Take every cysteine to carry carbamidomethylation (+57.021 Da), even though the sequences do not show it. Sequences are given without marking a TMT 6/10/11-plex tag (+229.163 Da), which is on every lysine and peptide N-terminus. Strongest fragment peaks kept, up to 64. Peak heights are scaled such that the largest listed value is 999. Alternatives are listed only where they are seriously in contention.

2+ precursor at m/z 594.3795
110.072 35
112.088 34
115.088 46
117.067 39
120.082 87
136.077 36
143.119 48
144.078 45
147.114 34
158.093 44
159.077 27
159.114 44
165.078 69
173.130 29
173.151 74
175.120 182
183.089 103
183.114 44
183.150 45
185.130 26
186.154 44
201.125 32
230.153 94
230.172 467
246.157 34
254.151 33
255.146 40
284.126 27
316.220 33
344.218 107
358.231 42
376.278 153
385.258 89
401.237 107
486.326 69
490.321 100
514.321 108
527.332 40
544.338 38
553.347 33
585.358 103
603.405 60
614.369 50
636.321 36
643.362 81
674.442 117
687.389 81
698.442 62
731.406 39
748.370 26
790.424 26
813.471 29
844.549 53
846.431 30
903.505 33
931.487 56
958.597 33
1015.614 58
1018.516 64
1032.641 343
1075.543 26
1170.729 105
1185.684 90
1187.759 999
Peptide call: NGIAINK
Confidence: confident
Modified residues: only the fixed ones
Chemical formula: C47[13C]8H96N12[15N]2O14
Monoisotopic mass: 1186.7440 Da
Matched intensity: 47%
Backbone bonds with an ion: 6 of 6
Observed mass: 1186.744 Da
Fragment annotation: 376.278: y1+, 490.321: y2+, 603.405: y3+, 674.442: y4+, 844.549: y6+, 344.218: b1+, 401.237: b2+, 514.321: b3+, 585.358: b4+, 698.442: b5+, 316.220: a1+, 486.326: a3+, 1187.759: prec+, 230.172: cleaved tag

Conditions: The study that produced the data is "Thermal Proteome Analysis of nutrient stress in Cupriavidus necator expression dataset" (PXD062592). Sample source (organism): Cupriavidus necator H16. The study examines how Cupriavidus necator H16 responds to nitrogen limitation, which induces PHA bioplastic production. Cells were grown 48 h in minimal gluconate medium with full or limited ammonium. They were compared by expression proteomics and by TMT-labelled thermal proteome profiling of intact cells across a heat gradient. Recorded for this sample: strain: H16; material: cells. Digested with trypsin. The mass spectrometer used for acquisition was Q Exactive. These are deconvoluted peaks, so an ion of higher charge, the precursor included, can appear at its 1+ m/z.